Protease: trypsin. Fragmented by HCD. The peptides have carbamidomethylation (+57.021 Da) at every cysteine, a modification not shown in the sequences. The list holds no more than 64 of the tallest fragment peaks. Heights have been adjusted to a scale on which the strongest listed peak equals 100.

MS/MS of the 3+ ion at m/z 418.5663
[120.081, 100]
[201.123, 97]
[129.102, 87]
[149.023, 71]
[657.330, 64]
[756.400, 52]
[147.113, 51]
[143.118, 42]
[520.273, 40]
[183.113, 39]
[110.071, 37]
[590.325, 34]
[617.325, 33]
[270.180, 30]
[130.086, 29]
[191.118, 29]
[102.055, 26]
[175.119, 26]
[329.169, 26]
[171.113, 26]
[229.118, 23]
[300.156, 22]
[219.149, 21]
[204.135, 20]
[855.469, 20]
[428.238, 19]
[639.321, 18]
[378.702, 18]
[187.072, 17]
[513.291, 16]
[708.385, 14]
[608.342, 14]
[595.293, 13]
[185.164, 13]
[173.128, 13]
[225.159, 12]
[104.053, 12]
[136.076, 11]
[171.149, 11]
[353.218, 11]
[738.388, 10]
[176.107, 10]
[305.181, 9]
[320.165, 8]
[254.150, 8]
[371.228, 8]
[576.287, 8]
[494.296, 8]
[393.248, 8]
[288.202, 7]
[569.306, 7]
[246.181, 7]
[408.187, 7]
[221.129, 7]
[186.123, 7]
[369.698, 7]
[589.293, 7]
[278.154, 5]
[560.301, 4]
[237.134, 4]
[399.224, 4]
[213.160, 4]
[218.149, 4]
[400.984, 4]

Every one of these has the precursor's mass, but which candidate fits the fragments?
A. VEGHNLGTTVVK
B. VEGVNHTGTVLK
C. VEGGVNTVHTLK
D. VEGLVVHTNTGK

Chosen: D (VEGLVVHTNTGK).

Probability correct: 99%
Peak labels: 147.11 -> y1, 204.14 -> y2, 305.18 -> y3, 520.27 -> y5, 657.33 -> y6, 329.17 -> y6++, 756.40 -> y7, 378.70 -> y7++, 855.47 -> y8, 428.24 -> y8++, 513.29 -> y10++, 229.12 -> b2, 399.22 -> b4, 129.10 -> y1-H2O, 130.09 -> y1-NH3, 186.12 -> y2-H2O, 639.32 -> y6-H2O, 320.17 -> y6-H2O++, 738.39 -> y7-H2O, 369.70 -> y7-H2O++, 201.12 -> a2, 371.23 -> a4, 143.12 -> int GL-CO, 171.11 -> int GL, 185.16 -> int LV-CO, 187.07 -> int EG, 213.16 -> int LV, 237.13 -> int VH, 270.18 -> int GLV, 300.16 -> int EGL, 102.06 -> E immonium, 110.07 -> H immonium